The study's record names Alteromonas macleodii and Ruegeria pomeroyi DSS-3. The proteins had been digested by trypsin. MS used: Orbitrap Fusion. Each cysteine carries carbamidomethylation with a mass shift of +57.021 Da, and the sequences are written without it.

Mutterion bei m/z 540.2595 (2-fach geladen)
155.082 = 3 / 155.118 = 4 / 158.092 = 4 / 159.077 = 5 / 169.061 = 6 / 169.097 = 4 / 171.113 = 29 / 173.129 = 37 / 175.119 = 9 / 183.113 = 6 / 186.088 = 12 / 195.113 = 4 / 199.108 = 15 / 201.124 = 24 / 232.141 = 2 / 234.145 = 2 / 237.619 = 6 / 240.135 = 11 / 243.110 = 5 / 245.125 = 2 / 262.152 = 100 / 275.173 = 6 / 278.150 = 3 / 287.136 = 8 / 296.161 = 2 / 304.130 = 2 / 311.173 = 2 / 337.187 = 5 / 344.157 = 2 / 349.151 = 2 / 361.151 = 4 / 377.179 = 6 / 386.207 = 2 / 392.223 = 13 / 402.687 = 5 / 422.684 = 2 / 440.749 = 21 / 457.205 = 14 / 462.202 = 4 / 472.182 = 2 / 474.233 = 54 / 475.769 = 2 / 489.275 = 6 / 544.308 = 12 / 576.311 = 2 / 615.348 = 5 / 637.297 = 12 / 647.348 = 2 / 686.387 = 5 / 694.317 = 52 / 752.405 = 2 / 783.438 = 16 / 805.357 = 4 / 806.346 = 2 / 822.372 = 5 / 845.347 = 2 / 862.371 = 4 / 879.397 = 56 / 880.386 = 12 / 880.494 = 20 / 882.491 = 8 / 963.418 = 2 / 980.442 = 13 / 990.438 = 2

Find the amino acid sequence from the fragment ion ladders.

Precursor m/z 540.2595, charge 2+, neutral mass 1078.504 Da.

The y ladder begins at 19.018 (water plus a proton) and is read from the C-terminus:
y1 175.119: +156.101 = R
y2 262.152: +87.033 = S
y3 377.179: +115.027 = D
y4 474.233: +97.054 = P
y5 637.297: +163.064 = Y
y6 694.317: +57.020 = G
y7 822.372: +128.055 = Q
y8 879.397: +57.025 = G
y9 980.442: +101.045 = T
From: last y ion; to: whole peptide (MH+); difference: 99.07 = V

b ladder, read from the N-terminal end, beginning with a proton (1.007):
b2 201.124: +200.117 = possibly L/I + S, or T + V
b4 386.207: +185.083 = possibly A + N, or G + Q

The peptide assignment is VTGQGYPDSR, for which the calculated mass is 1078.504 Da.

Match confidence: firm, 99%
Fragment assignments: 158.092 -> y1-17 | 159.077 -> int(TG) | 173.129 -> a2 | 175.119 -> y1 | 183.113 -> b2-18 | 186.088 -> int(GQ) | 201.124 -> b2 | 240.135 -> b3-18 | 243.110 -> int(GQG) | 245.125 -> y2-17 | 262.152 -> y2 | 287.136 -> int(TGQ) | 344.157 -> int(TGQG) | 349.151 -> int(QGY) | 377.179 -> y3 | 386.207 -> b4 | 402.687 -> y7-18^2+ | 457.205 -> y4-17 | 474.233 -> y4 | 637.297 -> y5 | 694.317 -> y6 | 805.357 -> y7-17 | 822.372 -> y7 | 862.371 -> y8-17 | 879.397 -> y8 | 963.418 -> y9-17 | 980.442 -> y9
Probably mixed in: TPPPAAPAAASK/2 at m/z 539.80, with 199.108 -> b2 | 234.145 -> y2 | 296.161 -> b3 | 544.308 -> y6 | 615.348 -> y7 | 686.387 -> y8 | 783.438 -> y9 | 880.494 -> y10